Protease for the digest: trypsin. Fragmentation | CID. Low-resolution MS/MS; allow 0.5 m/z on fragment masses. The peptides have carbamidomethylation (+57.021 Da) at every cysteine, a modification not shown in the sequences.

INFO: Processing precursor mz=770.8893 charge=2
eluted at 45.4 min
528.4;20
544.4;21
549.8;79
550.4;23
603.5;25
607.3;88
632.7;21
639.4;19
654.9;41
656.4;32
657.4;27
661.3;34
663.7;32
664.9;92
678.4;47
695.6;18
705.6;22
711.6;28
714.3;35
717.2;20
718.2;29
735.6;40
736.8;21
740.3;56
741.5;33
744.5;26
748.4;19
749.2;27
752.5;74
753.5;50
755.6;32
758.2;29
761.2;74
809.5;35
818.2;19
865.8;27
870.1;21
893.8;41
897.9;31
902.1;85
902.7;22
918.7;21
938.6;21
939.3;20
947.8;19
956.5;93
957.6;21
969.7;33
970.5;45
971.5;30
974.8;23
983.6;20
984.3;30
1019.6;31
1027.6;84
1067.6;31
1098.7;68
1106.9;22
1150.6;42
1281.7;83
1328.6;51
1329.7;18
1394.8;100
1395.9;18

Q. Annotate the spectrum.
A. 678.4 -> y5+ | 809.5 -> y6+ | 956.5 -> y7+ | 1027.6 -> y8+ | 1098.7 -> y9+ | 549.8 -> y9++ | 607.3 -> y10++ | 1328.6 -> y11+ | 664.9 -> y11++ | 1019.6 -> b9+ | 1150.6 -> b10+ | 1281.7 -> b11+ | 1394.8 -> b12+ | 938.6 -> y7-H2O+ | 957.6 -> y7+ iso1 | 1329.7 -> y11+ iso1 | 1395.9 -> b12+ iso1

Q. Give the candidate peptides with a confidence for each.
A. IVDDAAFMRMMIK
Confidence: confident, 99%